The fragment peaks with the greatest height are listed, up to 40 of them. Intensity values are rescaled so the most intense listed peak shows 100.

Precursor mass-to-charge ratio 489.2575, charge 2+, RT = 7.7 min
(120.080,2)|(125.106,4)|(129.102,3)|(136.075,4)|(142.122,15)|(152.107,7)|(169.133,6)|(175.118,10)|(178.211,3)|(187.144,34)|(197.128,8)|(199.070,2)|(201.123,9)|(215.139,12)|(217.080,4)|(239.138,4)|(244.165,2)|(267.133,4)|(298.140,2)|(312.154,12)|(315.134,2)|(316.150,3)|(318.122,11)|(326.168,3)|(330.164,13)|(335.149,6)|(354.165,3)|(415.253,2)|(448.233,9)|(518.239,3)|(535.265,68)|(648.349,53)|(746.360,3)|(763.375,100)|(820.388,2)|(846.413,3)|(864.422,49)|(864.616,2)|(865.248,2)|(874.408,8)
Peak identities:
ion	m/z
y6+	763.375
y4+	535.265
y5+	648.349
y7+	864.422
a2+	187.144
b3+	330.164
b3-H2O+	312.154
b2+	215.139
y2-NH3+	318.122
y1+	175.118
internal IS	201.123
y3+	448.233
b2-H2O+	197.128
y2+	335.149
internal TD	217.080
y7-H2O+	846.413
internal DIS	316.150
y4-NH3+	518.239
internal DIS-H2O	298.140
internal TD-H2O	199.070
Plausible peptides:
1) LTDISIC[+57.0215]R (99%)
Chemical formula: C40H72N12O14S
Monoisotopic mass: 976.5012 Da
Bonds covered: 7 of 7
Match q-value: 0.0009

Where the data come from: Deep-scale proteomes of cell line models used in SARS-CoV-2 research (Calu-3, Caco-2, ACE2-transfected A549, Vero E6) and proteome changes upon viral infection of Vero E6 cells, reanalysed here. enzyme=trypsin. Acquisition instrument: Orbitrap Fusion Lumos.